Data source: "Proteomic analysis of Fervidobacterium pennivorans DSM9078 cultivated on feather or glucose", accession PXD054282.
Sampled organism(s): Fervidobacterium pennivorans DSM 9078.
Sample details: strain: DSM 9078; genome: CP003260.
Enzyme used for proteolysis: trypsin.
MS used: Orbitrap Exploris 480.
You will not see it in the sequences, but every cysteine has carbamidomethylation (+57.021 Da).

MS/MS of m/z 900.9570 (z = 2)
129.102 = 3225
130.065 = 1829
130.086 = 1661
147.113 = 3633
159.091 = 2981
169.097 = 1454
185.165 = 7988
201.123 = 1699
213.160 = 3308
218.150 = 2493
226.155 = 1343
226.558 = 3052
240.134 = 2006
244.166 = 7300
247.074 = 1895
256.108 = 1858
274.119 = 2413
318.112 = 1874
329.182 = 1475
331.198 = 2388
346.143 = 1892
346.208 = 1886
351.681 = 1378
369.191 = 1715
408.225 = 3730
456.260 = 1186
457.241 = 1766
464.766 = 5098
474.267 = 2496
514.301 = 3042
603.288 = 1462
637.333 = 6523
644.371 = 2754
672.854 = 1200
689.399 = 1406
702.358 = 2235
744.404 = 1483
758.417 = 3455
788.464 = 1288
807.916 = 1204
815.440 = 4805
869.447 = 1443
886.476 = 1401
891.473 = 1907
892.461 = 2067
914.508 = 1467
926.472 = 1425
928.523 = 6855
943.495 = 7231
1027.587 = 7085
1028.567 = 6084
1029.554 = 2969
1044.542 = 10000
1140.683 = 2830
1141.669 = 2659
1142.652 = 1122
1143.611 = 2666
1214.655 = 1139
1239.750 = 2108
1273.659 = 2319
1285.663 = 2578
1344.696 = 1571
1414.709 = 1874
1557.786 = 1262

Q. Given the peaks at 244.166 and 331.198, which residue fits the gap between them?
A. The spacing of 87.032 matches serine (S), whose residue mass is 87.032.

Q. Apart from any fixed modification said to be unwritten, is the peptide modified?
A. No modifications to list.

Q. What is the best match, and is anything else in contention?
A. WSIEGSLHFWNLSPK
Assignment confidence: 99%
Close rivals: none in contention

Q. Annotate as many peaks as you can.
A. 147.113 -> y1 | 244.166 -> y2 | 331.198 -> y3 | 744.404 -> y6 | 891.473 -> y7 | 1285.663 -> y11 | 1414.709 -> y12 | 807.916 -> y14++ | 274.119 -> b2 | 129.102 -> y1-H2O | 130.086 -> y1-NH3 | 226.155 -> y2-H2O | 256.108 -> b2-H2O | 369.191 -> b3-H2O | 159.091 -> imm W

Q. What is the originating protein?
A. ABC-type dipeptide transport system, periplasmic component (Ferpe_1837, H9UEE5), residues 473 to 487.

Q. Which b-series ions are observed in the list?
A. b2.